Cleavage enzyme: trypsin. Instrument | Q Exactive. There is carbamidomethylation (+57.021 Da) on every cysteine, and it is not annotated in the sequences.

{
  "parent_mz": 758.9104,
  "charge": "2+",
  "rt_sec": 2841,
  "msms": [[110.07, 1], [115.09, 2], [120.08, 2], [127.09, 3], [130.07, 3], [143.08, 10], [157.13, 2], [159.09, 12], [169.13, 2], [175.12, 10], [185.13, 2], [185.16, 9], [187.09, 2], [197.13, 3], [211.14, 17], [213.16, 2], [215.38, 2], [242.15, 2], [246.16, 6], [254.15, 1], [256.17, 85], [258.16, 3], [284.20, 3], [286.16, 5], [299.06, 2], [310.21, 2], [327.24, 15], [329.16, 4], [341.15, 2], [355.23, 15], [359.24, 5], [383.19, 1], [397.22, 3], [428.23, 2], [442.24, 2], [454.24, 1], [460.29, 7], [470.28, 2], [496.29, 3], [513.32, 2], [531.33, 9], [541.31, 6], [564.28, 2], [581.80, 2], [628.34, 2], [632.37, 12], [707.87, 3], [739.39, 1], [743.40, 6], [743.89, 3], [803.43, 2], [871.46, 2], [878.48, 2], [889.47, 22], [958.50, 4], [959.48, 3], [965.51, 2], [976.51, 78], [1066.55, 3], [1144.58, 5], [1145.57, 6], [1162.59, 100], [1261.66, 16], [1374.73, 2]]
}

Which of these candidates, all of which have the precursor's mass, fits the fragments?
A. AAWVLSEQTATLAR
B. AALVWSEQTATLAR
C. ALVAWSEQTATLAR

Option B, AALVWSEQTATLAR.

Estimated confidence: firm
Ions assigned:
m/z 1162.59: y10
m/z 256.17: b3
m/z 976.51: y9
m/z 889.47: y8
m/z 1261.66: y11
m/z 355.23: b4
m/z 327.24: a4
m/z 159.09: Imm-W
m/z 632.37: y6
m/z 175.12: y1
m/z 143.08: b2
m/z 531.33: y5
m/z 185.16: int(LV-CO)
m/z 460.29: y4
m/z 246.16: y2
m/z 541.31: b5
m/z 1145.57: y10-H2O M+1
m/z 286.16: int(VW)
m/z 1144.58: y10-H2O
m/z 359.24: y3
m/z 958.50: y9-H2O
m/z 258.16: int(VW-CO)
m/z 959.48: y9-NH3
m/z 284.20: int(ALV)
m/z 115.09: a2
m/z 213.16: int(LV)
m/z 513.32: y5-H2O
m/z 581.80: y10++
m/z 1374.73: y12
m/z 871.46: y8-H2O
m/z 185.13: int(AL)
m/z 157.13: int(AL-CO)
m/z 628.34: b6
m/z 470.28: int(ALVW)